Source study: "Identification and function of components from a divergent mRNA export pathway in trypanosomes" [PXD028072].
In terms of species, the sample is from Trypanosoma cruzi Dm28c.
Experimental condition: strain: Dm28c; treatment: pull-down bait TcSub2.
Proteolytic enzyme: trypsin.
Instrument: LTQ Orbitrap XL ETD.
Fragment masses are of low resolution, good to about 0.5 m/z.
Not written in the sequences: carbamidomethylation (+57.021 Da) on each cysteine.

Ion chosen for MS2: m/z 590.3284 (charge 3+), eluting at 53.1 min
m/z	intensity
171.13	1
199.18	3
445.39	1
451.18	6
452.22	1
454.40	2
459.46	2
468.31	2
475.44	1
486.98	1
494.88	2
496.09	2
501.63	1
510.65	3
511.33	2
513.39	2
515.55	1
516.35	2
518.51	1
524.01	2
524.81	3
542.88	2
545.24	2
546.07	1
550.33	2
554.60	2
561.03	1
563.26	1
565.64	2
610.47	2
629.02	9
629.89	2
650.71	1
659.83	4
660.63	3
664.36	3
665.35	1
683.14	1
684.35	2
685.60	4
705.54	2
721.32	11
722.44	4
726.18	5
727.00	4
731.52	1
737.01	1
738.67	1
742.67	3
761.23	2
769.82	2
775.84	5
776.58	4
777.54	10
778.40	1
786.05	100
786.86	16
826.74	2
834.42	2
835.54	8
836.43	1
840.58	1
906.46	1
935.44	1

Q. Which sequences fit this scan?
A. {"VVSNLGDHLLGNVYIR": "99%"}

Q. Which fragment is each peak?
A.
451.18,y3
664.36,y5
721.32,y6
834.42,y7
542.88,y9^2+
629.02,y11^2+
685.60,y12^2+
742.67,y13^2+
786.05,y14^2+
835.54,y15^2+
199.18,b2
468.31,b9^2+
524.81,b10^2+
659.83,b13^2+
777.54,y14-NH3^2+
452.22,y3 13C
665.35,y5 13C
722.44,y6 13C

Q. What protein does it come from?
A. U2 splicing auxiliary factor (TCDM_09941, V5D4H1), residues 89 to 104.

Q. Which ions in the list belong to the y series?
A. y3, y5, y6, y7, y9, y11, y12, y13, y14 and y15.

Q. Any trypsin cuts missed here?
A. It has none.

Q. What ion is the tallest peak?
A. m/z 786.05 is identified as y14^2+, representing the last 14 residues (SNLGDHLLGNVYIR), charge 2+.